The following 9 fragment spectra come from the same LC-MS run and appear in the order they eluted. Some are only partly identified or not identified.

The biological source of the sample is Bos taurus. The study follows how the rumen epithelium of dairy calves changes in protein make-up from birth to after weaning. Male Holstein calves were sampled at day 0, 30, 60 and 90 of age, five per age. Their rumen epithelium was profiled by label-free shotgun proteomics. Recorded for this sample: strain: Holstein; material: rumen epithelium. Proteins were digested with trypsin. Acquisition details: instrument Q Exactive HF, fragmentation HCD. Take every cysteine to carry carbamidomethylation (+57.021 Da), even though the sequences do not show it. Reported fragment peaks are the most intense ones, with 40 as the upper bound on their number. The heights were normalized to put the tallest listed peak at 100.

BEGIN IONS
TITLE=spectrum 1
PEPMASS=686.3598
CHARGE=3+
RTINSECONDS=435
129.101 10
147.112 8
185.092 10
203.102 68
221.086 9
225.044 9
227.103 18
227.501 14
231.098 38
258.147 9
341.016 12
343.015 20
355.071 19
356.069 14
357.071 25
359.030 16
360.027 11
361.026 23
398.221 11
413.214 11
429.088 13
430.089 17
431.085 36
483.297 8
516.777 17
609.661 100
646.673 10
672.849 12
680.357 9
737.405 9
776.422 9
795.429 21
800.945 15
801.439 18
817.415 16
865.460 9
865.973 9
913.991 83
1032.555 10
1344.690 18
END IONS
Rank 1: unidentified

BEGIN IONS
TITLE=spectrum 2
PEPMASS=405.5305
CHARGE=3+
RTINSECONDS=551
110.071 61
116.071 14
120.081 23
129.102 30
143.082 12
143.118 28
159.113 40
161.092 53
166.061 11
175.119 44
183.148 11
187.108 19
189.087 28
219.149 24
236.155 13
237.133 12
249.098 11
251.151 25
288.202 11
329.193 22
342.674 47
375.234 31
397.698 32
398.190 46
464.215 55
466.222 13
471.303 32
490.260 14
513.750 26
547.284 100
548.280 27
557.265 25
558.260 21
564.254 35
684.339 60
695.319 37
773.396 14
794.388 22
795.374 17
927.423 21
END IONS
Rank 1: TSVDQHGDSLR
Confidence in the match: secure
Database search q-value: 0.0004 | Protein: KRT4 protein (KRT4, A4IFP2) | Order not shown by the fragments: D4-Q5
Matched peaks: y1 at 175.119, y2 at 288.202, y3 at 375.234, y4 at 490.260, y5 at 547.284, y6 at 684.339, y6^2+ at 342.674, y8 at 927.423, y8^2+ at 464.215, y9^2+ at 513.750, y10^2+ at 557.265, b2 at 189.087, y7-18 at 794.388, y7-17 at 795.374, y7-18^2+ at 397.698, y7-17^2+ at 398.190, a2 at 161.092, internal SV-28 at 159.113, internal SV at 187.108, immonium H at 110.071

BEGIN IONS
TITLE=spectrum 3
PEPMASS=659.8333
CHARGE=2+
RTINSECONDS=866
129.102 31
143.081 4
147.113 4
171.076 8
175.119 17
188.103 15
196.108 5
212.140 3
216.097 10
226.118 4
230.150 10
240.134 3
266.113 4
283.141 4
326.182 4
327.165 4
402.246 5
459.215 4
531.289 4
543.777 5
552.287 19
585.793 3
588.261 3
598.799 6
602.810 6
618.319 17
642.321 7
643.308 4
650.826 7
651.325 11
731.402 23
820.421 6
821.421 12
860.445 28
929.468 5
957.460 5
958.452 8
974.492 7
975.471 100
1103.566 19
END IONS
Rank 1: NTKN[Deamidated]EISELNR
Confidence in the match: secure
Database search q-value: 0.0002 | Protein: KRT4 protein (KRT4, A4IFP2) | Order not shown by the fragments: L9-N10
Matched peaks: y1 at 175.119, y3 at 402.246, y4 at 531.289, y5 at 618.319, y6 at 731.402, y7 at 860.445, y8 at 975.471, y9 at 1103.566, y9^2+ at 552.287, y10^2+ at 602.810, b2 at 216.097, b4 at 459.215, b5 at 588.261, y8-18 at 957.460, y8-17 at 958.452, y9-17^2+ at 543.777, b3-18 at 326.182, b3-17 at 327.165, a2 at 188.103, parent-18^2+ at 650.826, parent-17^2+ at 651.325, internal TK-18 at 212.140, internal TK at 230.150

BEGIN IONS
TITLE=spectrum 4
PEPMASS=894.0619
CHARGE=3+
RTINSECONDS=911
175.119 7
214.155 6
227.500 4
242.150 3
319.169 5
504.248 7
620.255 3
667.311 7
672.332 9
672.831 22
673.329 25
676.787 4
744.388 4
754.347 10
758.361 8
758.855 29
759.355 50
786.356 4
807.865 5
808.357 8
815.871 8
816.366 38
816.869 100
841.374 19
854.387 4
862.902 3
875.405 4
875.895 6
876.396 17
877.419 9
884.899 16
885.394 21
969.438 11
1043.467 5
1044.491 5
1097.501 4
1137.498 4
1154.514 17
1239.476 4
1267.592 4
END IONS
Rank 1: QLQ[Deamidated]DSHCGQSDRLGQQSSYGQSGR
Confidence in the match: uncertain
Competing matches: QLQDSHCGQSDRLGQQSSYGQSGR at M+1, outside chance; QLQDSHCGQ[Deamidated]SDRLGQQSSYGQSGR, outside chance; Q[Deamidated]LQDSHCGQSDRLGQQSSYGQSGR, outside chance
Protein: Repetin (RPTN, A0A3Q1M4I0)
Matched peaks for the first candidate: y1 at 175.119, y3 at 319.169, y5 at 504.248, y6 at 667.311, y7 at 754.347, y8 at 841.374, y9 at 969.438, y10 at 1097.501, y11 at 1154.514, y12 at 1267.592, y16^2+ at 877.419, b2 at 242.150, y11-17 at 1137.498, b11-18 at 1239.476, a2 at 214.155

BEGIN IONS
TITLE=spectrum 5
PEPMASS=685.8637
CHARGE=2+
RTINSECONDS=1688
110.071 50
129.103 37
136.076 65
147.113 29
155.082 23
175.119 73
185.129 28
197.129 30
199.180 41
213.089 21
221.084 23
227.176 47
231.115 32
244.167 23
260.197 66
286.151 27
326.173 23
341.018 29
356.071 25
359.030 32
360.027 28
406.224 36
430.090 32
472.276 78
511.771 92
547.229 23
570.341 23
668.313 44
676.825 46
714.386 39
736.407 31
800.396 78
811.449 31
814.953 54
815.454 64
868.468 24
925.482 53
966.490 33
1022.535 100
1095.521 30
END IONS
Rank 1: ALYPGGPPSNQLR at M+1
Confidence in the match: secure
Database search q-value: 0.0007 | Order not shown by the fragments: A1-L2, P8-L12
Matched peaks: y1 at 175.119, y6 at 714.386, y7 at 811.449, y7^2+ at 406.224, y8 at 868.468, y9 at 925.482, y10 at 1022.535, y10^2+ at 511.771, b2 at 185.129, immonium Y at 136.076

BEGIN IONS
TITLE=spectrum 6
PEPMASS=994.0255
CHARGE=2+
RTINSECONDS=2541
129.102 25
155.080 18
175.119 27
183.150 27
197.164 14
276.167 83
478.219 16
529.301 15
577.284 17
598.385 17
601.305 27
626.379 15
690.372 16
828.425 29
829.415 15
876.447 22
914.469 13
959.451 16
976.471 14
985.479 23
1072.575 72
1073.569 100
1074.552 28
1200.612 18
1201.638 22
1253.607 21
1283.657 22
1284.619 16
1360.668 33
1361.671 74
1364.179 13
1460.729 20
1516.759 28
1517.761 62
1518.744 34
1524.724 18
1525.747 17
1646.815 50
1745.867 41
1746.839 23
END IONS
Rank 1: KIVEGVCQPVWLVSDTR at M+1
Confidence in the match: probable
Protein: Phosphomevalonate kinase (PMVK, Q2KIU2) | Order not shown by the fragments: K1-E4, G5-V6, P9-V10, S14-D15
Matched peaks: y1 at 175.119, y2 at 276.167, y4 at 478.219, y5 at 577.284, y6 at 690.372, y7 at 876.447, y9 at 1072.575, y10 at 1200.612, y11 at 1360.668, y13 at 1516.759, b6 at 626.379, b8 at 914.469, a6 at 598.385, y11 13C at 1361.671, y13 13C at 1517.761

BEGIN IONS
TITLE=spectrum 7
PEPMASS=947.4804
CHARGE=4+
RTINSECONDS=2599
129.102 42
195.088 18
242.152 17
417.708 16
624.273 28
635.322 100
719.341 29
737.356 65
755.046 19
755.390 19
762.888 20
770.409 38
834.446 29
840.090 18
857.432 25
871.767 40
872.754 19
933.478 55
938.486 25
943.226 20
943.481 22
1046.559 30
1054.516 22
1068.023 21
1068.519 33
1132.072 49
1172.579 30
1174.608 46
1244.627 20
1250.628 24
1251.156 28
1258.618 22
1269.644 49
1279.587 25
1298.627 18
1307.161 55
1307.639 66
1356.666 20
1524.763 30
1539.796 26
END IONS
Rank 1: S[Phospho]QQHTLPVIQPPALSQESLKPASPPTNTQQEQVK
Confidence in the match: outside chance
Competing matches: SQQHT[Phospho]LPVIQPPALSQESLKPASPPTNTQQEQVK, outside chance
Matched peaks for the first candidate: y10 at 1172.579, y11 at 1269.644, y11^2+ at 635.322, y12 at 1356.666, y14 at 1524.763, y14^2+ at 762.888, b19^2+ at 1068.023, b20^2+ at 1132.072, b20^3+ at 755.046, b23^3+ at 840.090, b26^3+ at 938.486, y1-18 at 129.102, b23-18^2+ at 1250.628, parent-17^4+ at 943.226, parent-17^4+ 13C at 943.481, b19^2+ 13C at 1068.519

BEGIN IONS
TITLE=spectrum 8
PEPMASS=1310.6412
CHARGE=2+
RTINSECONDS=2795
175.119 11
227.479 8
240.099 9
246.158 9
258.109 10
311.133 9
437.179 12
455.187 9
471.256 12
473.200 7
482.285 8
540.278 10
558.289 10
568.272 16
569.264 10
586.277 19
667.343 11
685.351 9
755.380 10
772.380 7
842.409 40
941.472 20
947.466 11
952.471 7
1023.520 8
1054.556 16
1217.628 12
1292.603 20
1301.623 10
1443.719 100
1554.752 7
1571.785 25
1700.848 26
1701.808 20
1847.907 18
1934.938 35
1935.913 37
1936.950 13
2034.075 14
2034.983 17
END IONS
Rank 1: EQASGIVSFEQPEYLVSSGEHVAR at M+1
Confidence in the match: secure
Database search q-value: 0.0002 | Protein: Integrin beta (ITGB4, E1B864) | Order not shown by the fragments: E1-Q2, A3-G5, P12-E13, S18-E20, H21-V22
Matched peaks: y1 at 175.119, y2 at 246.158, y4 at 482.285, y7 at 755.380, y8 at 842.409, y9 at 941.472, y10 at 1054.556, y11 at 1217.628, y13 at 1443.719, y14 at 1571.785, y15 at 1700.848, y16 at 1847.907, y17 at 1934.938, b2 at 258.109, b5 at 473.200, b6 at 586.277, b7 at 685.351, b8 at 772.380, y14-17 at 1554.752, b2-18 at 240.099, b3-18 at 311.133, b5-18 at 455.187, b6-18 at 568.272, b6-17 at 569.264, b7-18 at 667.343, a6 at 558.289, parent-17^2+ at 1301.623

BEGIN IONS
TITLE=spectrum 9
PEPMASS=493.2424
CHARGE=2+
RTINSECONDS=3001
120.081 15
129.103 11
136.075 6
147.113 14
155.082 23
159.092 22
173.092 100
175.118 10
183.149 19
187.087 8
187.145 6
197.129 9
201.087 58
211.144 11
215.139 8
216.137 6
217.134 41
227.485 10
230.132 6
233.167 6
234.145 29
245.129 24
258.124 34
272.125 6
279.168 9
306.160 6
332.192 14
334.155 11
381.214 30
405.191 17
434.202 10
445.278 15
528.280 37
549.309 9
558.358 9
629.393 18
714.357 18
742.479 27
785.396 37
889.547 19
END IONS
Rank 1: AEAWFFSK
Confidence in the match: secure
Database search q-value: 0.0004 | Protein: KRT15 protein (KRT15, Q17QL7) | Order not shown by the fragments: A1-E2
Matched peaks: y1 at 147.113, y2 at 234.145, y3 at 381.214, y4 at 528.280, y5 at 714.357, y6 at 785.396, b2 at 201.087, b3 at 272.125, y1-18 at 129.103, y2-18 at 216.137, a2 at 173.092, internal AW at 258.124, internal WF-28 at 306.160, internal WF at 334.155, internal AWF at 405.191, immonium F at 120.081, immonium W at 159.092